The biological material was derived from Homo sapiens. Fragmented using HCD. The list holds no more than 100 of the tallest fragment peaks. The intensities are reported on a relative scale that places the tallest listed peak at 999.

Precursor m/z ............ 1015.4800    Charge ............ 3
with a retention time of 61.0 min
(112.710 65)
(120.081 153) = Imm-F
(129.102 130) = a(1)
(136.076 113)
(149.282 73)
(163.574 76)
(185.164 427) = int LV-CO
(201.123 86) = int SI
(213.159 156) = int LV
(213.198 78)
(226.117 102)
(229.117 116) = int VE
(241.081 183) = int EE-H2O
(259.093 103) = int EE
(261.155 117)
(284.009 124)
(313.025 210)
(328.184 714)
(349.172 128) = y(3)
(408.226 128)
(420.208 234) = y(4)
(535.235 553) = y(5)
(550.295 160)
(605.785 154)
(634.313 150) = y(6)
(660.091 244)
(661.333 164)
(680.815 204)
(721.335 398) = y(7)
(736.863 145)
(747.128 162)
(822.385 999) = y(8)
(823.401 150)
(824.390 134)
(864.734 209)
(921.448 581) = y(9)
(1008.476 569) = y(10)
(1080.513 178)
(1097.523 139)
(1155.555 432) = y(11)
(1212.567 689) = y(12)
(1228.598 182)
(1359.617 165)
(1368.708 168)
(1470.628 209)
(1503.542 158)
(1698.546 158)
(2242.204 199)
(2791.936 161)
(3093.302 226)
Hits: {"(carb)-LDVAC(cam)GTGVDSIMLVEEGFSVTSVDASDK": "90%"}
Calculated monoisotopic mass: 3043.4002 Da
Mass error: +5.9 ppm
Explained intensity: 53%
Protein's organism: Homo sapiens
Measured neutral mass: 3043.418 Da